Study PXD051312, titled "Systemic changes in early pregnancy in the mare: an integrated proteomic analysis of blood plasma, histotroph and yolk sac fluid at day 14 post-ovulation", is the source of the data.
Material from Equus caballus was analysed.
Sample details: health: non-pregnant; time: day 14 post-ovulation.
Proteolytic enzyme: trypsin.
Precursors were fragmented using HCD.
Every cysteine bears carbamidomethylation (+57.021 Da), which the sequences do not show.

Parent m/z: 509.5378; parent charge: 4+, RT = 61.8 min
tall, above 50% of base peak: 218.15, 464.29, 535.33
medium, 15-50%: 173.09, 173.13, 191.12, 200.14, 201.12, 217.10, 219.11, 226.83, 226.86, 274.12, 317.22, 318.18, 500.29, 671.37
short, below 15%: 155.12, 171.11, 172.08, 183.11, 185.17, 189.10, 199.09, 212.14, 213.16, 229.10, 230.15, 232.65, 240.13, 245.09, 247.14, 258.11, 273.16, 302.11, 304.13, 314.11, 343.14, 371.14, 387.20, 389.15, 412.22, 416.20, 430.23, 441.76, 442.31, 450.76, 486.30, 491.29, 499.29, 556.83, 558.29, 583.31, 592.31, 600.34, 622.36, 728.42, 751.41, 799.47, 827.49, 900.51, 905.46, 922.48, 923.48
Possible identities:
  ATKEQLKTVLGN[Ammonia-loss]FSAFVAK, 70%
Measured neutral mass: 2034.122 Da
Marked peaks: y2 at 218.15, y5 at 535.33, y4 at 464.29, y3 at 317.22, internal-AF at 219.11, internal-N[Ammonia-loss]F-CO at 217.10, y2-NH3 at 201.12, internal-AF-CO at 191.12, internal-AFV at 318.18, b2 at 173.09, b6 at 671.37, b9²⁺ at 500.29, y2-H2O at 200.14, internal-FV at 247.14, internal-N[Ammonia-loss]F at 245.09, b5 at 558.29, b8²⁺ at 450.76, b7 at 799.47, b9-H2O²⁺ at 491.29, internal-TK at 230.15, internal-LG at 171.11, b4 at 430.23, y6 at 622.36, internal-VL-CO at 185.17, b8-H2O²⁺ at 441.76, b4-H2O at 412.22, y4²⁺ at 232.65, internal-EQ at 258.11, y9-H2O at 905.46, b10²⁺ at 556.83, internal-LKTV at 442.31, y7-H2O at 751.41, internal-GN[Ammonia-loss]F at 302.11, internal-GN[Ammonia-loss]FS at 389.15, internal-VL at 213.16, b8 at 900.51, internal-TK-H2O at 212.14